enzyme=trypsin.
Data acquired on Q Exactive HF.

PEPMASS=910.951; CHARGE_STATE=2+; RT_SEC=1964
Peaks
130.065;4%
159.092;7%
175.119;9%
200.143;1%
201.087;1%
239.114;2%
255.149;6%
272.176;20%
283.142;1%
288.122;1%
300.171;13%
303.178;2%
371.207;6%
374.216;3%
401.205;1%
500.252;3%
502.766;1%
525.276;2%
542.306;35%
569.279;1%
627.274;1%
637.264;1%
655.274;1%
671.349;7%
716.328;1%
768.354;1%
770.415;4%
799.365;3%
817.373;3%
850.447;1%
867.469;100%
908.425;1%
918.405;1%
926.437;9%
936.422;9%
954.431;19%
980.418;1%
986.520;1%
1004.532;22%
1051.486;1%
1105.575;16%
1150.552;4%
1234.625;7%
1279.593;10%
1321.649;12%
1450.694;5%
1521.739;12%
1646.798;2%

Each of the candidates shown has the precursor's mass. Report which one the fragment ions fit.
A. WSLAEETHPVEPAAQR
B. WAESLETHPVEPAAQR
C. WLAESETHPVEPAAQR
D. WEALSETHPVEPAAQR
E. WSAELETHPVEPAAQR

Answer: C

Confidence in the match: very high, 99%
Fragment matches: W immonium 159.092; y1 175.119; internal AE 201.087; internal TH 239.114; a2 272.176; internal AES 288.122; b2 300.171; y2 303.178; b3 371.207; y3 374.216; internal LAES 401.205; b4 500.252; y9++ 502.766; y5-NH3 525.276; y5 542.306; b5-H2O 569.279; y6 671.349; b6 716.328; y7 770.415; b7-H2O 799.365; b7 817.373; y8-NH3 850.447; y8 867.469; a8 926.437; b8-H2O 936.422; b8 954.431; y9-H2O 986.520; y9 1004.532; b9 1051.486; y10 1105.575; b10 1150.552; y11 1234.625; b11 1279.593; y12 1321.649; y13 1450.694; y14 1521.739; b15 1646.798